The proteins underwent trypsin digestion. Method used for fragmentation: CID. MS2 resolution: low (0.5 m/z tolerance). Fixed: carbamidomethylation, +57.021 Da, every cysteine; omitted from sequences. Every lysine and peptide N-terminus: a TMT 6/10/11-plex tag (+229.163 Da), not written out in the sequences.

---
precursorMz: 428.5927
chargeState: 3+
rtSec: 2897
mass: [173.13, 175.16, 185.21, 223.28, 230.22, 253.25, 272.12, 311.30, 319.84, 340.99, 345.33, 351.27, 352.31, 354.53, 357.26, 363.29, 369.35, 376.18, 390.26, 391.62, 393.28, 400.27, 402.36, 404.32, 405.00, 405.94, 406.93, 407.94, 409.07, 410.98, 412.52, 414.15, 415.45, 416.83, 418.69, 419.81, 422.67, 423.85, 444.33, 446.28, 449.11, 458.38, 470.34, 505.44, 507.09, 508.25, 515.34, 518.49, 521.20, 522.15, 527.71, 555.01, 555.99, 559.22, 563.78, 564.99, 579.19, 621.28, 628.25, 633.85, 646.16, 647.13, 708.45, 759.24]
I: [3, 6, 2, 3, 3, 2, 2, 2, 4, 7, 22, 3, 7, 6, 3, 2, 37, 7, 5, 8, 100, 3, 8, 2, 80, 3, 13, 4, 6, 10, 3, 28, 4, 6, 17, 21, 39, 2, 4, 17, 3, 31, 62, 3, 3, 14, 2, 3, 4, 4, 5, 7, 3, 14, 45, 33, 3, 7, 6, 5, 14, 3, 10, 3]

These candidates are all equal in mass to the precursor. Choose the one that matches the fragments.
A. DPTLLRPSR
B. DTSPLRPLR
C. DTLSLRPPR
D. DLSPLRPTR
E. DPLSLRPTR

DTLSLRPPR (C).

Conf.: 0.99
Assignments: y1 = 175.16, y2 = 272.12, b1 = 345.33, y6 2+ = 363.29, y3 = 369.35, y7-H2O 2+ = 410.98, y7 2+ = 419.81, precursor-H2O 3+ = 422.67, b2 = 446.28, b6 2+ = 458.38, y8 2+ = 470.34, y4-NH3 = 508.25, b3 = 559.22, b4 = 646.16, b4 iso1 = 647.13, y6-NH3 = 708.45